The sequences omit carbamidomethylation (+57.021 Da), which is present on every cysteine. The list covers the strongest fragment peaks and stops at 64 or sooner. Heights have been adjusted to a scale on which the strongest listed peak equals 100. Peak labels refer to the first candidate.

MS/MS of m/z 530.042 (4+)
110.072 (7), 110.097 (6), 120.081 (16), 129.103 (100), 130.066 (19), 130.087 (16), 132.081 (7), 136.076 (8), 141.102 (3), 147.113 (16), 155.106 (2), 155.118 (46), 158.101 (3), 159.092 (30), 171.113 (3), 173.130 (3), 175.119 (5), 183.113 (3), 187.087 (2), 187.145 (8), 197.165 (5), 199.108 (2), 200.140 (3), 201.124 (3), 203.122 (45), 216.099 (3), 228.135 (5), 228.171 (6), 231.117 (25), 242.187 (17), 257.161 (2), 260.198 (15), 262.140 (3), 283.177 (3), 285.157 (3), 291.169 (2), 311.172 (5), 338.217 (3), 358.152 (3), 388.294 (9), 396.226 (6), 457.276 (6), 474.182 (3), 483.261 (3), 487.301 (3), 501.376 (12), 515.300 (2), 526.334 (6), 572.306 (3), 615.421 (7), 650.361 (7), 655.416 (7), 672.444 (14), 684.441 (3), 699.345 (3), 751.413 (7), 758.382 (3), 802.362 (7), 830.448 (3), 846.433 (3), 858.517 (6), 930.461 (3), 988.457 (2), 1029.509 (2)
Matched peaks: y1 (147.113); y2 (260.198); y3 (388.294); y4 (501.376); y5 (615.421); y6 (672.444); y7 (858.517); y15^2 (830.448); b2 (231.117); b5 (515.300); y1-H2O (129.103); y1-NH3 (130.087); y2-H2O (242.187); y6-NH3 (655.416); a2 (203.122); internal-GGT (216.099); internal-GNI (285.157); internal-WGN (358.152); internal-KDDD (474.182); immonium W (159.092)
Likeliest peptide: VMVKGGTLKDDDWGNIKIK [high]
Mods: none; Calculated monoisotopic mass: 2116.1351 Da; Bonds covered: 10 of 18; Observed mass: 2116.139 Da; Stretches of unproven order: V1-M2, V3-K4, G6-D12

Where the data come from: The sample material stems from Homo sapiens. Digestion protease: trypsin. These are HCD spectra.